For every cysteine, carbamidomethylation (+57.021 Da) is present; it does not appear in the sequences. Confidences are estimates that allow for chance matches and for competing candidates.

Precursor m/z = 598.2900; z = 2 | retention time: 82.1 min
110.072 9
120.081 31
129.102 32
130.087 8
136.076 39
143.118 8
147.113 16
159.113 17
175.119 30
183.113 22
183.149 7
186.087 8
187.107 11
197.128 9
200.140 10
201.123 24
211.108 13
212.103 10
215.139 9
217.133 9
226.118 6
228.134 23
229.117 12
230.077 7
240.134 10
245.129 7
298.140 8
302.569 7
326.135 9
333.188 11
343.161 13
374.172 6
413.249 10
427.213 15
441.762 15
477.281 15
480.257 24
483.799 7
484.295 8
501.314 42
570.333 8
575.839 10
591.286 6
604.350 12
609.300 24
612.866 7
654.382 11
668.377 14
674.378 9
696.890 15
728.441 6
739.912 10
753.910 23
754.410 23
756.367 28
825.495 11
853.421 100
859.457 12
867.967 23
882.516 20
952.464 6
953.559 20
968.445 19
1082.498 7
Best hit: LNDPFEFSAR
ID confidence: 0.99
Mods: none | Molecular formula: C54H78N14O17 | Monoisotopic mass: 1194.5669 Da | Bond coverage: 8 of 9
Matched peaks: 853.421 [y7], 120.081 [imm. F], 175.119 [y1], 756.367 [y6], 609.300 [y5], 480.257 [y4], 228.134 [b2], 968.445 [y8], 427.213 [y7++], 343.161 [b3], 211.108 [b2-NH3], 333.188 [y3], 200.140 [a2], 326.135 [b3-NH3], 1082.498 [y9], 374.172 [int. PFE], 591.286 [y5-H2O]

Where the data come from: The analysed material came from Tenebrio molitor. Sample conditions: material: ovary; time: 1 days post-eclosion. Proteolysis: trypsin. Measured on Q Exactive HF (HCD).